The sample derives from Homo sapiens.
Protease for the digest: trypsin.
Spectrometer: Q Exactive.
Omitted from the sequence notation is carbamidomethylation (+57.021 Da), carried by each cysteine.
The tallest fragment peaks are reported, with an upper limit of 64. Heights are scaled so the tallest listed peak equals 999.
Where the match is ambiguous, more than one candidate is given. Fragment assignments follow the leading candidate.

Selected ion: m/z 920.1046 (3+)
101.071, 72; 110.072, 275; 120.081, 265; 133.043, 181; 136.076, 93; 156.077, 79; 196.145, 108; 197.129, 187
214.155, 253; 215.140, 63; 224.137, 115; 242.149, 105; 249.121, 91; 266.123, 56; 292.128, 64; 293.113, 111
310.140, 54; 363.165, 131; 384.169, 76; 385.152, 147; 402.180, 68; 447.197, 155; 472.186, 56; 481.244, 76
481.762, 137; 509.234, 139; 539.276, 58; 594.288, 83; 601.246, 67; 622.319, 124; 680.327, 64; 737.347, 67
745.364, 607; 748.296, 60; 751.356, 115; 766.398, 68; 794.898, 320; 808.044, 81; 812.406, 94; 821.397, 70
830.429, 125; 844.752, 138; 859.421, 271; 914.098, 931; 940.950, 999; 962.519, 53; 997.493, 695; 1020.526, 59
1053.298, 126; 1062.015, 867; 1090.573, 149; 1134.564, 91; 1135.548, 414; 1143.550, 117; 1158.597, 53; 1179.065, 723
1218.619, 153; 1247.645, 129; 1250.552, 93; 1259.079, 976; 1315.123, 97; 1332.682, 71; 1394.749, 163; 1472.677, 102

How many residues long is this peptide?
Residue count: 22.

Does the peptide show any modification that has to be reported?
No, none to report.

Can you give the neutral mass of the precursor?
Subtract 1.00728 from the m/z and multiply the result by 3: 2757.292 Da.

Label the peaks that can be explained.
101.071 → a1
120.081 → imm. F
133.043 → imm. C(cam)
136.076 → imm. Y
197.129 → VP internal
214.155 → a2
224.137 → b2-H2O
242.149 → b2
293.113 → YE internal
384.169 → b3-H2O
385.152 → b3-NH3
402.180 → b3
472.186 → b4-NH3
481.762 → y8 2+
539.276 → y9 2+
745.364 → y12 2+
748.296 → b6-NH3
794.898 → y13 2+
859.421 → y14 2+
914.098 → prec-H2O 3+
940.950 → y15 2+
962.519 → y8
997.493 → y16 2+
1062.015 → y17 2+
1135.548 → y18 2+
1179.065 → y19 2+
1259.079 → y20 2+

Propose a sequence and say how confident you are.
QLCSFEIYEVPWEDRMSLVNSR
Assignment confidence: 99%

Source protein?
Cystatin-S (CST4, P01036), residues 116 to 137.